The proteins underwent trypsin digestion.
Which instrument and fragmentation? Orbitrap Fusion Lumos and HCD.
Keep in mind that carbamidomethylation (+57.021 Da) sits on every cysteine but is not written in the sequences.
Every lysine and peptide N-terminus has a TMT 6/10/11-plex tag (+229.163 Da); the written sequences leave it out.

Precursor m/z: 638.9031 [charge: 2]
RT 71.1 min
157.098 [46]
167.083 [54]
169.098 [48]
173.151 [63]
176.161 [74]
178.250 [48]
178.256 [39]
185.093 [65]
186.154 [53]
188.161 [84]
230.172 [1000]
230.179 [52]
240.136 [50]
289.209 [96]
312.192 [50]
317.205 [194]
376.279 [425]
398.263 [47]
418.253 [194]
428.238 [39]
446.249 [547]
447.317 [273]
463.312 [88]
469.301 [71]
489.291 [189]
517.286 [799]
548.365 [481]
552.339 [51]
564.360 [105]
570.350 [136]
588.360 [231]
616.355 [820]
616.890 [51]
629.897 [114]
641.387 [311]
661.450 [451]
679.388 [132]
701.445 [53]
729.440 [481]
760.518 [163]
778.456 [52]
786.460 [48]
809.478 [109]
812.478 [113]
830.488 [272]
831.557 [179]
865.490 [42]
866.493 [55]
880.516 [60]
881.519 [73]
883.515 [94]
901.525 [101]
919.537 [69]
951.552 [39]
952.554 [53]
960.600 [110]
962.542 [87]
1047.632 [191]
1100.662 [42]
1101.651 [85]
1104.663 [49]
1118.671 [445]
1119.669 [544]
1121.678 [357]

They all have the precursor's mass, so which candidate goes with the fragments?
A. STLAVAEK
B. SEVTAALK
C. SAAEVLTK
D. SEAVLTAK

D, peptide SEAVLTAK. The b and y ion matches total 6 for A, 6 for B, 4 for C and 14 for D.

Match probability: 99%
Interpreted peaks: 230.172: tag ion, 289.209: a1, 317.205: b1, 376.279: y1, 418.253: a2, 428.238: b2-18, 446.249: b2, 447.317: y2, 489.291: a3, 517.286: b3, 548.365: y3, 588.360: a4, 616.355: b4, 629.897: p-18^2+, 661.450: y4, 701.445: a5, 729.440: b5, 760.518: y5, 812.478: b6-18, 830.488: b6, 831.557: y6, 883.515: b7-18, 901.525: b7, 960.600: y7